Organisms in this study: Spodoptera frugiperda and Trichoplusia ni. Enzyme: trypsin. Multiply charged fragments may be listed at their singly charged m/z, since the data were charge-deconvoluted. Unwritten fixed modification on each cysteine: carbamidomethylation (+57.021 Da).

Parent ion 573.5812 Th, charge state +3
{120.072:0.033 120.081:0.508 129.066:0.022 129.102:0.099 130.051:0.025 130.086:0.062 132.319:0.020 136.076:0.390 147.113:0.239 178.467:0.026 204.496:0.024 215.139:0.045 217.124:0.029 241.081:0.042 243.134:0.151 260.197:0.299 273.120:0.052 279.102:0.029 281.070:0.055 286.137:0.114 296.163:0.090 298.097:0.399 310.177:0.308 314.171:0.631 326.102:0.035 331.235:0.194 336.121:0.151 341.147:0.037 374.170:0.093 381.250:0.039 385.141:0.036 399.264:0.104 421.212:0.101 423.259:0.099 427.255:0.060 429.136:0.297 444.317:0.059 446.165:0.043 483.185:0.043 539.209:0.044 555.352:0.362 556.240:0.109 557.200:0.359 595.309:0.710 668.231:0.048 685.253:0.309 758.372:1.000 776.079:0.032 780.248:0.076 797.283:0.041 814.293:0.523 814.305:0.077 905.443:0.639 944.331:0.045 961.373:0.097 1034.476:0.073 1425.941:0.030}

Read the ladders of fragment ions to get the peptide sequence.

For precursor m/z 573.5812 and charge 3+: neutral mass 1717.722 Da.

y ladder from the C-terminus, baseline water + proton = 19.018:
y1 147.113: +128.095 = K
y2 310.177: +163.064 = Y
y3 423.259: +113.082 = L/I
y5 595.309: +172.050 = possibly D + G (order not shown)
y6 758.372: +163.063 = Y
y7 905.443: +147.071 = F
y8 1034.476: +129.033 = E
Final y -> MH+: 684.25 = a gap of unknown composition

Starting from a proton (1.007), the b series reads from the N-terminus:
b2 298.097: +297.090 = possibly C(+57.02) + H (order not shown)
b3 429.136: +131.039 = M
b4 557.200: +128.064 = Q
b5 685.253: +128.053 = Q
b6 814.293: +129.040 = E
b7 961.373: +147.080 = F

Result: [297.090]MQQEFY[172.050]LYK, incomplete where a mass is shown. I and L are not distinguished.

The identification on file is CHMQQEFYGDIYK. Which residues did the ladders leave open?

C(+57.02)H weighs 297.090, for the gap of 297.090.
GD weighs 172.048, for the gap of 172.050.
The whole peptide comes to 1717.723 Da, against 1717.722 measured.

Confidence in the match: very high, 99%
Fragment ions:
147.113	y1
310.177	y2
423.259	y3
595.309	y5
758.372	y6
905.443	y7
1034.476	y8
298.097	b2
429.136	b3
557.200	b4
279.102	b4^2
685.253	b5
814.293	b6
961.373	b7
129.102	y1-H2O
130.086	y1-NH3
668.231	b5-NH3
944.331	b7-NH3
336.121	internal YGD
483.185	internal FYGD
120.081	imm F
136.076	imm Y